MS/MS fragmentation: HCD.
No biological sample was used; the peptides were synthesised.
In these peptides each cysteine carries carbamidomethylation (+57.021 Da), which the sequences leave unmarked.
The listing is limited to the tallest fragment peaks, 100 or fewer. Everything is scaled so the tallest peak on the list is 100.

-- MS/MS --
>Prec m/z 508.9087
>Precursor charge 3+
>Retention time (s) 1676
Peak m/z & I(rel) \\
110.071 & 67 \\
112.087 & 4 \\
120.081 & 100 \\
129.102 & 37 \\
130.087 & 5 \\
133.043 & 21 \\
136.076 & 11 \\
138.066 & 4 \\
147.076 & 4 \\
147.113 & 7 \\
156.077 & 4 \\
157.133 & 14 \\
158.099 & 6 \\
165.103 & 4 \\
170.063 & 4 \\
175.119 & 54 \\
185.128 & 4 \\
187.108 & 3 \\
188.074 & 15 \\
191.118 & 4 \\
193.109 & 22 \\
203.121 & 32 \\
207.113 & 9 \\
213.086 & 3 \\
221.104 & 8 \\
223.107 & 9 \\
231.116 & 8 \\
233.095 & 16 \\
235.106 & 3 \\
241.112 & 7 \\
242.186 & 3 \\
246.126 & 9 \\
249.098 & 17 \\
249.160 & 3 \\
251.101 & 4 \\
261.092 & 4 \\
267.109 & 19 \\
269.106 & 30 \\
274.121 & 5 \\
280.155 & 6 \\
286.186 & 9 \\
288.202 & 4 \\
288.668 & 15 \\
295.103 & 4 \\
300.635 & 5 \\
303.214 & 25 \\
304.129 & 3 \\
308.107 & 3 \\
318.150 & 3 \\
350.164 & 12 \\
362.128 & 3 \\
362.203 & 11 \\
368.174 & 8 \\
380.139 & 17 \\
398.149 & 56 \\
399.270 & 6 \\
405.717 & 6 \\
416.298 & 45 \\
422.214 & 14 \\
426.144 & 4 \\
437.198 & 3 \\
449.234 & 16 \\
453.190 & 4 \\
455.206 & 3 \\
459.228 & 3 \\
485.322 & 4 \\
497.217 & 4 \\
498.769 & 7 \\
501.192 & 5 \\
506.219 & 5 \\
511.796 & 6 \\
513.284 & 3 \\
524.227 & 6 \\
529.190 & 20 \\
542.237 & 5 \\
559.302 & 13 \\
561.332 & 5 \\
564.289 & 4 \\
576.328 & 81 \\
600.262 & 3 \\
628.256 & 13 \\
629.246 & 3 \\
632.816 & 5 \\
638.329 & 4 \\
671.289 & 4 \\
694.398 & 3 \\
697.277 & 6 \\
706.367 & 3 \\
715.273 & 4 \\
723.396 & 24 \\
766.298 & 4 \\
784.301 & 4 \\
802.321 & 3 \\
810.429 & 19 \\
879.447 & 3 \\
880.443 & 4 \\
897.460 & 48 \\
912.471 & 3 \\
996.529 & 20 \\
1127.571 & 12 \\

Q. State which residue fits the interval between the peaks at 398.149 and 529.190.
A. A gap of 131.041 fits methionine (M), residue mass 131.040.

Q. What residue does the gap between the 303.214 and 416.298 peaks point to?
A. The peaks are 113.084 apart, matching leucine or isoleucine (L/I) with residue mass 113.084.

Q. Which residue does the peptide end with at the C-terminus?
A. R, arginine.

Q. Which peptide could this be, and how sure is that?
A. MEHMVSSFCLKR
Confidence: very high

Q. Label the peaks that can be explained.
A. 175.119 [y1], 303.214 [y2], 416.298 [y3], 576.328 [y4], 288.668 [y4^2+], 723.396 [y5], 362.203 [y5^2+], 810.429 [y6], 405.717 [y6^2+], 897.460 [y7], 449.234 [y7^2+], 996.529 [y8], 498.769 [y8^2+], 1127.571 [y9], 564.289 [y9^2+], 632.816 [y10^2+], 422.214 [y10^3+], 261.092 [b2], 398.149 [b3], 529.190 [b4], 628.256 [b5], 802.321 [b7], 286.186 [y2-NH3], 399.270 [y3-NH3], 559.302 [y4-NH3], 280.155 [y4-NH3^2+], 706.367 [y5-NH3], 879.447 [y7-H2O], 380.139 [b3-H2O], 697.277 [b6-H2O], 233.095 [a2], 501.192 [a4], 600.262 [a5], 187.108 [VS internal], 203.121 [MV-CO internal], 207.113 [SF-CO internal], 231.116 [MV internal], 235.106 [SF internal], 241.112 [HM-CO internal], 242.186 [LK internal], 246.126 [CL-CO internal], 249.098 [EH-H2O internal], 267.109 [EH internal], 269.106 [HM internal], 274.121 [CL internal], 308.107 [FC internal], 318.150 [MVS internal], 368.174 [HMV internal], 455.206 [HMVS internal], 497.217 [EHMV internal], 110.071 [Imm-H], 112.087 [Imm-R-NH3], 120.081 [Imm-F], 133.043 [Imm-C(cam)]